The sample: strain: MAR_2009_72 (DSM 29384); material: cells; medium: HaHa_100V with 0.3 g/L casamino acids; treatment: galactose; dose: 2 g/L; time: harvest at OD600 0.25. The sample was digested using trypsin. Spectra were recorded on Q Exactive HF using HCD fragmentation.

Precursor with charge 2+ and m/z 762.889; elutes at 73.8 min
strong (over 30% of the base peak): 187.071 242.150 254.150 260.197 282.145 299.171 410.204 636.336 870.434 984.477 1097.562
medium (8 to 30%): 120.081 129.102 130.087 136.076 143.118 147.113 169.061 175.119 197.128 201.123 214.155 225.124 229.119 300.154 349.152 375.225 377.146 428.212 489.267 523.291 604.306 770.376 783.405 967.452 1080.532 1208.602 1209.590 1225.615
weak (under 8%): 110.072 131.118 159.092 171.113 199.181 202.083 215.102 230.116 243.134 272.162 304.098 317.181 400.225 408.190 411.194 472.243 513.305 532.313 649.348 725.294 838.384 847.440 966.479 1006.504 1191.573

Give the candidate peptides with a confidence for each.
EGIQLNSFFNDLK [99%]

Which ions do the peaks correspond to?
120.081 (immonium F), 129.102 (y1-18), 130.087 (y1-17), 143.118 (int(GI-28)), 147.113 (y1), 169.061 (b2-18), 171.113 (int(GI)), 187.071 (b2), 201.123 (int(DL-28)), 202.083 (int(NS)), 214.155 (int(IQ-28)), 229.119 (int(DL)), 242.150 (int(IQ)), 260.197 (y2), 272.162 (a3), 282.145 (b3-18), 299.171 (int(GIQ)), 300.154 (b3), 349.152 (int(NSF)), 375.225 (y3), 377.146 (int(FND)), 410.204 (b4-18), 428.212 (b4), 472.243 (y4-17), 489.267 (y4), 523.291 (b5-18), 604.306 (y10-18^2), 636.336 (y5), 783.405 (y6), 870.434 (y7), 967.452 (y8-17), 984.477 (y8), 1080.532 (y9-17), 1097.562 (y9), 1208.602 (y10-17), 1225.615 (y10)

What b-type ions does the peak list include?
b2, b3 and b4.

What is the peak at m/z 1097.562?
m/z: 1097.562 | Ion: y9 | Description: the last 9 residues (LNSFFNDLK), charge 1+